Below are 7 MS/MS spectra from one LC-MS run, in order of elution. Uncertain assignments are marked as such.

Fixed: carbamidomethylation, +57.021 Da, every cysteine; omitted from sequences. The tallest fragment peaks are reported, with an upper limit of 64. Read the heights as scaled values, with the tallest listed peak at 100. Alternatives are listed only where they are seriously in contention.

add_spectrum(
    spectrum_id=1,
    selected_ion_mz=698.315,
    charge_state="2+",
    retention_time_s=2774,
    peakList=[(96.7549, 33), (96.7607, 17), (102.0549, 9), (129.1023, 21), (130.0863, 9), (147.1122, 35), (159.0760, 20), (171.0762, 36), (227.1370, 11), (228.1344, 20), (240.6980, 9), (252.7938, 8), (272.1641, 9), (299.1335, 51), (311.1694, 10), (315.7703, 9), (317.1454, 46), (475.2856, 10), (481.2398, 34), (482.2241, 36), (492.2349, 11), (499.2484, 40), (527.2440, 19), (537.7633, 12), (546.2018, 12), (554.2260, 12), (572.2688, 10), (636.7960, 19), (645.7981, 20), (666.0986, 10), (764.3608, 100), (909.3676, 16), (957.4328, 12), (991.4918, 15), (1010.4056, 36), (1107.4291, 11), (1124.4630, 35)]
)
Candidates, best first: {"SAINTCQESETR": "90%"}
Matched intensity: 22%
Marked peaks:
102.0549	imm(E)
159.0760	b(2)+
272.1641	b(3)+
492.2349	y(4)+
554.2260	y(9)-NH3++
645.7981	y(11)-H2O++
909.3676	y(7)+
1010.4056	y(8)+
1107.4291	y(9)-NH3+
1124.4630	y(9)+

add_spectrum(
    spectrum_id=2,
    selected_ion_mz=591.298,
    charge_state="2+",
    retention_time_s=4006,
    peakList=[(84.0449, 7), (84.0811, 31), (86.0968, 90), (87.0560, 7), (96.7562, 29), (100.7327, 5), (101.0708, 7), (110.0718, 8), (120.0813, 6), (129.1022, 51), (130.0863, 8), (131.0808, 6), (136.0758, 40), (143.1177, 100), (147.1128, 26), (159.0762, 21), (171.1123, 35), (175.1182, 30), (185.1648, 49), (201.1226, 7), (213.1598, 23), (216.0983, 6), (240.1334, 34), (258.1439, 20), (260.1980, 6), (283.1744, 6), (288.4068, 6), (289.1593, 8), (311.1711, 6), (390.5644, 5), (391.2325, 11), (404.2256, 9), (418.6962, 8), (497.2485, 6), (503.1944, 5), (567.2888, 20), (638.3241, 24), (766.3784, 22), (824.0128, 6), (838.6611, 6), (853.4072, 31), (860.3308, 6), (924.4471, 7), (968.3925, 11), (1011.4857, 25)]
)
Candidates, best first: {"GLSASQAYTQR": "99%"}
Matched intensity: 64%
Marked peaks:
84.0449	imm(Q-NH3)
86.0968	imm(L/I)
101.0708	imm(Q)
131.0808	internal-SA-CO
136.0758	imm(Y)
143.1177	a(2)+
159.0762	internal-SA
171.1123	b(2)+
175.1182	y(1)+
201.1226	internal-LS
216.0983	internal-SQ
240.1334	b(3)-H2O+
258.1439	b(3)+
311.1711	b(4)-H2O+
404.2256	y(3)+
418.6962	y(7)-NH3++
497.2485	y(9)-H2O++
567.2888	y(4)+
638.3241	y(5)+
766.3784	y(6)+
853.4072	y(7)+
924.4471	y(8)+
1011.4857	y(9)+

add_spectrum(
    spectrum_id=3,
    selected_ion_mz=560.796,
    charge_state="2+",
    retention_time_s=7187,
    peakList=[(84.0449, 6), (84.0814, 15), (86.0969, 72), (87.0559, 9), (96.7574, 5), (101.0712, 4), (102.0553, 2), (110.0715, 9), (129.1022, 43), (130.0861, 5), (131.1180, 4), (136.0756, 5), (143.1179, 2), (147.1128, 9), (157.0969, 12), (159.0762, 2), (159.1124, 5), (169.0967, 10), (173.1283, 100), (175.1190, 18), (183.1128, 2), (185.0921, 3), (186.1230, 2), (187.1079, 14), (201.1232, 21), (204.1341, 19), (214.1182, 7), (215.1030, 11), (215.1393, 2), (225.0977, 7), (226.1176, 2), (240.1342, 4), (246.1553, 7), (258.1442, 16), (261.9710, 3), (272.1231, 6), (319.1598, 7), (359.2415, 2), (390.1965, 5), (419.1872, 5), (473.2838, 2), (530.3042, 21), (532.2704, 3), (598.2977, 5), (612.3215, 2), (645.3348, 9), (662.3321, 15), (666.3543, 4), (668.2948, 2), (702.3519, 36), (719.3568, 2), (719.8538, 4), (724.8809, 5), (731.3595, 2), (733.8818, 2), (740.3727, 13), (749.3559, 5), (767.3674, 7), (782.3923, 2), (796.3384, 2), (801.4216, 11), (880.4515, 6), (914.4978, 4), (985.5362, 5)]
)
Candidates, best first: {"VSTSTLLEDR": "90%"}
Matched intensity: 21%
Marked peaks:
84.0449	imm(E-H2O)
86.0969	imm(L/I)
102.0553	imm(E)
159.1124	a(2)+
169.0967	b(2)-H2O+
175.1190	y(1)+
187.1079	b(2)+
419.1872	y(3)+
532.2704	y(4)+
Likely also present: VDGVSHTAIVGDGNIAR, 3+, precursor 560.96. Ions: b(2)+ 215.1030, y(2)+ 246.1553, b(3)+ 272.1231, y(3)+ 359.2415, y(4)+ 473.2838, y(5)+ 530.3042, y(6)+ 645.3348, y(7)+ 702.3519, b(8)+ 767.3674, y(8)+ 801.4216, b(9)+ 880.4515, y(10)+ 985.5362

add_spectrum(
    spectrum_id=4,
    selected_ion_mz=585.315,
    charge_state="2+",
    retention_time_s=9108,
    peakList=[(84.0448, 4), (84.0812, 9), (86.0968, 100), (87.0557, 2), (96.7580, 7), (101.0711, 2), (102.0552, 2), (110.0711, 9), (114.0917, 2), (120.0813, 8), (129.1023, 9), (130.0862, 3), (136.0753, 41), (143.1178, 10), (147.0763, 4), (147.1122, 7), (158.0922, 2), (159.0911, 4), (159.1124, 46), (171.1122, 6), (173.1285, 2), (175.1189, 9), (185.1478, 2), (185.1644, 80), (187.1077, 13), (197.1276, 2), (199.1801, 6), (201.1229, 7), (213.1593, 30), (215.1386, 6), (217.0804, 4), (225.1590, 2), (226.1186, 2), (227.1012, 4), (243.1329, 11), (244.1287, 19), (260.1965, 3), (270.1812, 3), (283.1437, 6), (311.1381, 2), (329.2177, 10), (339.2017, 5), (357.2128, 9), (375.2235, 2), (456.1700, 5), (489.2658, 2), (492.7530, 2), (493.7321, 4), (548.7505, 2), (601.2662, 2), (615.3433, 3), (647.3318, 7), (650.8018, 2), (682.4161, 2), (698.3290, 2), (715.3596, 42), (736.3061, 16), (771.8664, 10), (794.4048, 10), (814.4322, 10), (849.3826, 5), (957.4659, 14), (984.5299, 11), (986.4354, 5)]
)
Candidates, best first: {"LVYFNSEAVK": "90%"}
Matched intensity: 53%
Marked peaks:
84.0448	imm(E-H2O)
84.0812	imm(K-NH3)
86.0968	imm(L/I)
87.0557	imm(N)
102.0552	imm(E)
120.0813	imm(F)
129.1023	y(1)-H2O+
130.0862	y(1)-NH3+
136.0753	imm(Y)
143.1178	internal-AV-CO
147.1122	y(1)+
171.1122	internal-AV
185.1644	a(2)+
213.1593	b(2)+
217.0804	internal-SE
283.1437	internal-YF-CO
311.1381	internal-YF
647.3318	y(6)+
794.4048	y(7)+
957.4659	y(8)+
Likely also present: SVGLVPENDLK, 2+, precursor 585.82. Ions: b(2)+ 187.1077, b(3)+ 244.1287, y(2)+ 260.1965, b(4)+ 357.2128, y(3)+ 375.2235, y(4)+ 489.2658, y(6)+ 715.3596, y(7)+ 814.4322, y(9)+ 984.5299

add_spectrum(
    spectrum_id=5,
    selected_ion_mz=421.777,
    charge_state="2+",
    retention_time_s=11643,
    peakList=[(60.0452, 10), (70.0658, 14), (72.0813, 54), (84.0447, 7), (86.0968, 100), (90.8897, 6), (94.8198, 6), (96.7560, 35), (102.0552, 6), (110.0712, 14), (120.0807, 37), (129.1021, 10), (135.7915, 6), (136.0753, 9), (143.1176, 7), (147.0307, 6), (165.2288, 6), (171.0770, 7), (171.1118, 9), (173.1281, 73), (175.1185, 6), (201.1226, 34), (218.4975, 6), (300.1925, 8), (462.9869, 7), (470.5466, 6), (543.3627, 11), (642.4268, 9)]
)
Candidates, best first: {"SLVAALIR": "80%"}
Marked peaks:
60.0452	a(1)+
72.0813	imm(V)
86.0968	imm(L/I)
143.1176	internal-VA-CO
171.1118	internal-VA
173.1281	a(2)+
175.1185	y(1)+
201.1226	b(2)+
300.1925	b(3)+
543.3627	y(5)+
642.4268	y(6)+

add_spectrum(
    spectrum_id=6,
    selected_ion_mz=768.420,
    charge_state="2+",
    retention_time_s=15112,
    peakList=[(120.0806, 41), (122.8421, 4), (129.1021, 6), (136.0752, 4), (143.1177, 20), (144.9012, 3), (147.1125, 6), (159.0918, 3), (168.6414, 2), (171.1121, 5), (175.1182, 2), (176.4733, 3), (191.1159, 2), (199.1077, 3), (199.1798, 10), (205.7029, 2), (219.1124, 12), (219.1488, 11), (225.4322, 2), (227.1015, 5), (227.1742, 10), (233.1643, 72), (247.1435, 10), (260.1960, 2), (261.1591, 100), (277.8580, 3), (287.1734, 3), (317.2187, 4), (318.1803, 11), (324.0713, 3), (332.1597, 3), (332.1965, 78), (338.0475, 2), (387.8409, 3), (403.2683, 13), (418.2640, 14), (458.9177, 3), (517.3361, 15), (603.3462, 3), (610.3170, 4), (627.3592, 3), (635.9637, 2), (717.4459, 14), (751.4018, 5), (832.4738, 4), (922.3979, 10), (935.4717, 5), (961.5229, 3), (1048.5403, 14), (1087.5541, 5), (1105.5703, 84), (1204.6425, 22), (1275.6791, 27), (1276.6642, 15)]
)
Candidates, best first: {"IFAVGSEDSIVTGLK": "99%"}
Matched intensity: 78%
Marked peaks:
120.0806	imm(F)
129.1021	y(1)-H2O+
143.1177	internal-AV-CO
147.1125	y(1)+
171.1121	internal-AV
191.1159	internal-FA-CO
219.1124	internal-FA
233.1643	a(2)+
260.1960	y(2)+
261.1591	b(2)+
317.2187	y(3)+
318.1803	internal-FAV
332.1965	b(3)+
418.2640	y(4)+
517.3361	y(5)+
717.4459	y(7)+
832.4738	y(8)+
961.5229	y(9)+
1048.5403	y(10)+
1087.5541	y(11)-H2O+
1105.5703	y(11)+
1204.6425	y(12)+
1275.6791	y(13)+

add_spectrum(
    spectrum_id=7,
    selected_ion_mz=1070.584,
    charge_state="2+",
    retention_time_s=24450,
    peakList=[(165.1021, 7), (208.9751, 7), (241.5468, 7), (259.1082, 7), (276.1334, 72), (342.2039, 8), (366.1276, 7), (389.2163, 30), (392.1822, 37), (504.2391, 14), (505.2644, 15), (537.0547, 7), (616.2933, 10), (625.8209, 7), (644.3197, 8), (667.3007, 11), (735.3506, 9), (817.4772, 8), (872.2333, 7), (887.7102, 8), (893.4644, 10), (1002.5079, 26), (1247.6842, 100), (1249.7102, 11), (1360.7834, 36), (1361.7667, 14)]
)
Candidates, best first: {"FQLDYLLPAYVDETLIVK": "90%"}
Matched intensity: 71%
Marked peaks:
259.1082	b(2)-NH3+
276.1334	b(2)+
389.2163	b(3)+
392.1822	internal-LDY
504.2391	b(4)+
505.2644	internal-LDYL
667.3007	b(5)+
817.4772	y(7)+
893.4644	b(7)+
1247.6842	y(11)+
1360.7834	y(12)+

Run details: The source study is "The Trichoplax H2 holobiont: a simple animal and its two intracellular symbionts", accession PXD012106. Organism: Trichoplax sp. H2. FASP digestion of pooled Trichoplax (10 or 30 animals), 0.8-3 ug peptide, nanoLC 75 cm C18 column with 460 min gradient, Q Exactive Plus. Experimental condition: material: whole animals. Digestion was done with trypsin. The fragmentation method was HCD.